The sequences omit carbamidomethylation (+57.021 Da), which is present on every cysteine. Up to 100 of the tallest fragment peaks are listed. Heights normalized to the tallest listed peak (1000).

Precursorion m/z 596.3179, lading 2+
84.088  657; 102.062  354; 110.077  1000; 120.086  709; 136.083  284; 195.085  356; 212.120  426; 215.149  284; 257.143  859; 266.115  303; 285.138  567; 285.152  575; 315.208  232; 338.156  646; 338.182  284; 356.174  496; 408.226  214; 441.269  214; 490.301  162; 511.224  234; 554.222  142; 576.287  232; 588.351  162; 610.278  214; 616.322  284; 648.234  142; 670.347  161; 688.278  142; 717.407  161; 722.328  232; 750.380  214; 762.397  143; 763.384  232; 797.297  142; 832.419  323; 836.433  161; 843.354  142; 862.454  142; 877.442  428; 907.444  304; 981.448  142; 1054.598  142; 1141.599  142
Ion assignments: 257.143 a2; 285.138 b2; 315.208 y3; 338.156 b3-H2O; 356.174 b3; 408.226 internal LFF; 616.322 b5; 763.384 b6; 836.433 y7; 877.442 b7; 1054.598 y9
Leading candidate: HFALFFNPAK
Posterior probability: 0.99
Chemical formula: C60H82N14O12
Error: -2.0 ppm
Explained intensity: 32%
Cleavages seen: 6 of 9
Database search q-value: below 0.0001
Observed mass: 1190.621 Da

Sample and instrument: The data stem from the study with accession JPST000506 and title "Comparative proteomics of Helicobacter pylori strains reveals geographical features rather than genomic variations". Conditions of this sample: organism: Helicobacter pylori. The proteins had been digested by trypsin.